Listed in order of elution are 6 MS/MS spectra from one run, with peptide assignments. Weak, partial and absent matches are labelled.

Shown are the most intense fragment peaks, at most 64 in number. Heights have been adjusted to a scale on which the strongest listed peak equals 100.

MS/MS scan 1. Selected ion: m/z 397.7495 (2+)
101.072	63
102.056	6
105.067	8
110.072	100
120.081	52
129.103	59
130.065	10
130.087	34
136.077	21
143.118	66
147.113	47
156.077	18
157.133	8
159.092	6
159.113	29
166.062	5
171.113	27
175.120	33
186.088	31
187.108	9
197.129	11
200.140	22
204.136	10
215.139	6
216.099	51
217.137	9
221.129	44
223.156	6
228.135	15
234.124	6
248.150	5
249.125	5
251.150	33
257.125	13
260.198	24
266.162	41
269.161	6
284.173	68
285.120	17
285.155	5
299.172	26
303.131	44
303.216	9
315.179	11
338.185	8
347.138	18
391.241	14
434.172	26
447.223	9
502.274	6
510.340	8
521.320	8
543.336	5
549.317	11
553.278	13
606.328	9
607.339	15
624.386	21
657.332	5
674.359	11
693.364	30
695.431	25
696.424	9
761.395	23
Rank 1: VANILHK
Conf.: 70%
Fragment annotation: {"imm H": 110.072, "y2+": 284.173, "a2+": 143.118, "y1-H2O+": 129.103, "y1+": 147.113, "y2-H2O+": 266.162, "y1-NH3+": 130.087, "b2+": 171.113, "int ANI": 299.172, "y6+": 695.431, "y5+": 624.386, "y4+": 510.340, "b3+": 285.155}

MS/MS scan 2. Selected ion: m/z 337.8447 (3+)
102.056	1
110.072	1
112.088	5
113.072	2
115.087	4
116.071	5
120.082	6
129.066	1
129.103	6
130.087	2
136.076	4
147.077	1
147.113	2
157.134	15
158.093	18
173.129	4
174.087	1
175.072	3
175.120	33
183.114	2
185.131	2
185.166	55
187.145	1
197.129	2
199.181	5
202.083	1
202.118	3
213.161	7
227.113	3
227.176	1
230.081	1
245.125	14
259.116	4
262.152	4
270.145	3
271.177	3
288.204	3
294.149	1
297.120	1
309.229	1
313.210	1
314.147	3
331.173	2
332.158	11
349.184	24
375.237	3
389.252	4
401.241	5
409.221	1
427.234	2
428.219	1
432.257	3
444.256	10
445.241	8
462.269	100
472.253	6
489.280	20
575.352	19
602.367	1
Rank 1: not identified

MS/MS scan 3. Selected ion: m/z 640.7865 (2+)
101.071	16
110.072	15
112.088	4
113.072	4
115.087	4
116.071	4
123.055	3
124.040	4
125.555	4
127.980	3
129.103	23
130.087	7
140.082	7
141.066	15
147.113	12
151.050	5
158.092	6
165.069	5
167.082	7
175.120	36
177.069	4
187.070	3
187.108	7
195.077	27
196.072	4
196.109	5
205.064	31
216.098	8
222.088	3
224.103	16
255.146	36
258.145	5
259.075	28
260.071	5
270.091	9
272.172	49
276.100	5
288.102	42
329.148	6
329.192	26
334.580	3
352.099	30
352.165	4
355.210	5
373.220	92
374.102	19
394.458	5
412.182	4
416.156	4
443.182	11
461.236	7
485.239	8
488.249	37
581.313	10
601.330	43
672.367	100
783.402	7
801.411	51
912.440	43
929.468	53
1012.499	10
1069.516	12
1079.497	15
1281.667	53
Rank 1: unidentified

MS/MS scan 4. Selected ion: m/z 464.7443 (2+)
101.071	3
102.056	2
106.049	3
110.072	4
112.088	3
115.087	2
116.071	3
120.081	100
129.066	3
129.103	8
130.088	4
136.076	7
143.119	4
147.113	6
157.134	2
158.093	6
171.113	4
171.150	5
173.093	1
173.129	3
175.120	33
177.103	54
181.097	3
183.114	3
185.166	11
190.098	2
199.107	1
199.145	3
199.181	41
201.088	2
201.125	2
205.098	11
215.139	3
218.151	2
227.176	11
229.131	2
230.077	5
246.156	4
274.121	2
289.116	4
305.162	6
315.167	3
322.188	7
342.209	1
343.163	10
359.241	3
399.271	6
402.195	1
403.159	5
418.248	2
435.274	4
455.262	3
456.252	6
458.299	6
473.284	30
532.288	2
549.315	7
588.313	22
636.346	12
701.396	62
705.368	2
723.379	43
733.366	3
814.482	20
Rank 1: GFSSNLFR as its M+1 isotope
Conf.: 90%
Fragment annotation: {"imm F": 120.081, "a2+": 177.103, "y6+": 723.379, "y1+": 175.120, "y5+": 636.346, "b2+": 205.098, "y4+": 549.315, "y2+": 322.188, "y1-NH3+": 158.093, "y2-NH3+": 305.162, "int SSN": 289.116, "y3+": 435.274, "imm R-NH3": 112.088, "int SNL": 315.167, "b3-H2O+": 274.121, "y4-NH3+": 532.288, "y3-NH3+": 418.248, "y6-H2O+": 705.368}
Another precursor seems to contribute: ILLDNIAR (2+), giving b2+ 227.176, y2+ 246.156, y3+ 359.241, y4+ 473.284, y5+ 588.313, y6+ 701.396, y7+ 814.482

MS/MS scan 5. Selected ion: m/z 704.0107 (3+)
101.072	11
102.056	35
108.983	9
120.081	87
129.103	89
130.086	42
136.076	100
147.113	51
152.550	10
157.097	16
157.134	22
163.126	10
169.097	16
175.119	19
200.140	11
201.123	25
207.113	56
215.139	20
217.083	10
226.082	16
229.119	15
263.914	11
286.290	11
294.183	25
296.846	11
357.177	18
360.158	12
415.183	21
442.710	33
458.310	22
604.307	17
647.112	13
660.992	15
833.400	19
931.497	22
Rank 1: not identified

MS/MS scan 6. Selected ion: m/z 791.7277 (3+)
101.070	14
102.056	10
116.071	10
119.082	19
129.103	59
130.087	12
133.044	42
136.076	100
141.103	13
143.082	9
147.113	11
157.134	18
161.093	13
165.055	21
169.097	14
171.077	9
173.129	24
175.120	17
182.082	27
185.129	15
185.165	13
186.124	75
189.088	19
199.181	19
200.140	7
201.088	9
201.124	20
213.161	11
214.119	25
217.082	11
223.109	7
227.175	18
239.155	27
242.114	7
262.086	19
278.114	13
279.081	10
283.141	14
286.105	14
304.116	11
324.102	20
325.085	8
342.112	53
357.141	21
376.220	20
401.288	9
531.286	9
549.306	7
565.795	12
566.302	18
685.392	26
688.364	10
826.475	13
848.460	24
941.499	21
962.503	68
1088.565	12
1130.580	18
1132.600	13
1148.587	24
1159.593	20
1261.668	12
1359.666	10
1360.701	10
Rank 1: unidentified

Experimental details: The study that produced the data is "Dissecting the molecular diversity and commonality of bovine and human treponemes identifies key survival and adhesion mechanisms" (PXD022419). Experimental condition: organism: Treponema sp. T19; material: cell pellet. For digestion, trypsin was used. Data acquired on Q Exactive.